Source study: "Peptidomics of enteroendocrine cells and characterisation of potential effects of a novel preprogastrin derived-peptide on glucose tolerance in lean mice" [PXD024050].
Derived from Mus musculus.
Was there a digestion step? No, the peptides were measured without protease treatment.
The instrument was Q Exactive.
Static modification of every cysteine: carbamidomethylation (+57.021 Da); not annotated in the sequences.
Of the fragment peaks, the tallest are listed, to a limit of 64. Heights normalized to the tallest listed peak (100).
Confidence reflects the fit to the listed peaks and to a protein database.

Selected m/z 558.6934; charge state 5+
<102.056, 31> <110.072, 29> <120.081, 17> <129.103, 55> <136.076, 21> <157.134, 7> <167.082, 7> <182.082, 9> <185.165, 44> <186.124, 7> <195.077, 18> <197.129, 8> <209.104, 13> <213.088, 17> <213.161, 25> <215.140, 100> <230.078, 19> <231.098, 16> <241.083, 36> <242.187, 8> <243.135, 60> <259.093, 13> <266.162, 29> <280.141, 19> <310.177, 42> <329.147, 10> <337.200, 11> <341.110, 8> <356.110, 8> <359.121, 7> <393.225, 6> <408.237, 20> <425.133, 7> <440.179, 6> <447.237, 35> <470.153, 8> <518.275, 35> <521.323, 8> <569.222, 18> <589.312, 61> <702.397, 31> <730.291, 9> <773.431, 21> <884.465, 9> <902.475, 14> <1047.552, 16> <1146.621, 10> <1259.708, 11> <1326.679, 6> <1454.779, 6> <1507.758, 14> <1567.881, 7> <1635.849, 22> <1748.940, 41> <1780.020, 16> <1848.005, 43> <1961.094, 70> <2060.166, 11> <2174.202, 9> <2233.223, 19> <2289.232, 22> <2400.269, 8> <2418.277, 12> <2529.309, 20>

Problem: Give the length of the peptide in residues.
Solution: Length: 24 residues.

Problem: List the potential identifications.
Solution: LEEEDNVLVLKKSNFEEALAAHKY
Confidence: 0.99

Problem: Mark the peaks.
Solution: 102.056 = E immonium | 110.072 = H immonium | 120.081 = F immonium | 136.076 = Y immonium | 182.082 = y_1 | 185.165 = int VL-CO | 209.104 = int AH | 213.161 = int VL | 215.140 = a_2 | 230.078 = int DN | 231.098 = int EE-CO | 241.083 = int EE-H2O | 242.187 = int LK | 243.135 = b_2 | 259.093 = int EE | 266.162 = int HK | 280.141 = int AAH | 310.177 = y_2 | 329.147 = int DNV | 337.200 = int AHK | 341.110 = int EDN-H2O | 359.121 = int EDN | 393.225 = int LAAH | 408.237 = int AAHK | 447.237 = y_3 | 518.275 = y_4 | 589.312 = y_5 | 702.397 = y_6 | 730.291 = b_6 | 773.431 = y_7 | 884.465 = y_8-H2O | 902.475 = y_8 | 1507.758 = y_13 | 1635.849 = y_14 | 1748.940 = y_15 | 1848.005 = y_16 | 1961.094 = y_17 | 2060.166 = y_18 | 2174.202 = y_19 | 2289.232 = y_20 | 2400.269 = y_21-H2O | 2418.277 = y_21 | 2529.309 = y_22-H2O

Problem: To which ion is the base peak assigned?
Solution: The annotation at m/z 215.140 is a_2, which stands for the first 2 residues (LE), charge 1+, minus CO.